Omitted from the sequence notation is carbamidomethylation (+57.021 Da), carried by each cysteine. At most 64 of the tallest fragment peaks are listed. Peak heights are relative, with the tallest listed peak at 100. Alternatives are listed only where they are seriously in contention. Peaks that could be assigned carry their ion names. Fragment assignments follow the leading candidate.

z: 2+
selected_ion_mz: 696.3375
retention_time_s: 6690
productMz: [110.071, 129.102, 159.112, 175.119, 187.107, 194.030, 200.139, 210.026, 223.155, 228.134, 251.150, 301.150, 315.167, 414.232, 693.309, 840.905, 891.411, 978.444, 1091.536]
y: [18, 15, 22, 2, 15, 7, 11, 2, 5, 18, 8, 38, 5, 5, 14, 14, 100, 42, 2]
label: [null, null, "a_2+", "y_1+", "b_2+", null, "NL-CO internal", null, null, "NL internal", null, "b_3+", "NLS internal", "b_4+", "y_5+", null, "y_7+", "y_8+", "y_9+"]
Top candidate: SVNLSPTPCFNR
Match confidence: firm, 99%
Backbone bonds with an ion: 6 of 11; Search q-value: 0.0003

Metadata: Taxon: Pseudomonas putida KT2440. Sample conditions: strain: PaW85 (KT2440 isogenic); material: whole cells; genotype: wild type; medium: M9 glucose + casamino acids; time: mid-log phase. The digestion used trypsin. Instrument used: LTQ Orbitrap XL.